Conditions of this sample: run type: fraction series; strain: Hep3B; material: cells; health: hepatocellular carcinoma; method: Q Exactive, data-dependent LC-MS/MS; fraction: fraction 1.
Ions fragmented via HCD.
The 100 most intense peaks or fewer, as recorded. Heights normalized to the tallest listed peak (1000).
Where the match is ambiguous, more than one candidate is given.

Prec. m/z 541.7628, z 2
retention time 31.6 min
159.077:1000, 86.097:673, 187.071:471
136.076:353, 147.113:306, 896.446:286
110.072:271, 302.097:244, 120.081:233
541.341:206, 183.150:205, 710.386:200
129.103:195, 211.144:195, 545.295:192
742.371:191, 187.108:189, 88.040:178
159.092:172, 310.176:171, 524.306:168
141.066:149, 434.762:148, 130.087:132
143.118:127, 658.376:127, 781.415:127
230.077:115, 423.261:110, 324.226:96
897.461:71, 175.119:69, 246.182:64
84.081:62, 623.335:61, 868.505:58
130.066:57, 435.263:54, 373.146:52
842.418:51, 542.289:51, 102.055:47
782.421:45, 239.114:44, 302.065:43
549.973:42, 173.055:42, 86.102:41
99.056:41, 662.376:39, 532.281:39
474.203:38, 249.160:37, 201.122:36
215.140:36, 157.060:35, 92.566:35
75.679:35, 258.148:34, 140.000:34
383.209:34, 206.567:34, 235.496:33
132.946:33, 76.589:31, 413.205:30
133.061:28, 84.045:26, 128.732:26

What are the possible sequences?
DADAWTLYK
Certainty: 99%

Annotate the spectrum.
159.077 a_2, 86.097 immonium L/I, 187.071 b_2, 136.076 immonium Y, 147.113 y_1, 896.446 y_7, 302.097 b_3, 710.386 y_5, 129.103 y_1-H2O, 88.040 a_1, 159.092 immonium W, 310.176 y_2, 524.306 y_4, 130.087 y_1-NH3, 781.415 y_6, 423.261 y_3, 84.081 immonium K-NH3, 782.421 y_6 13C, 215.140 internal-TL

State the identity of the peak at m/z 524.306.
That peak, m/z 524.306, is y_4: the last 4 residues (TLYK), charge 1+.

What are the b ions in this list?
b2 and b3.

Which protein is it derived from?
Nonsense-mediated mRNA decay factor SMG5 (SMG5, Q9UPR3), residues 939 to 947.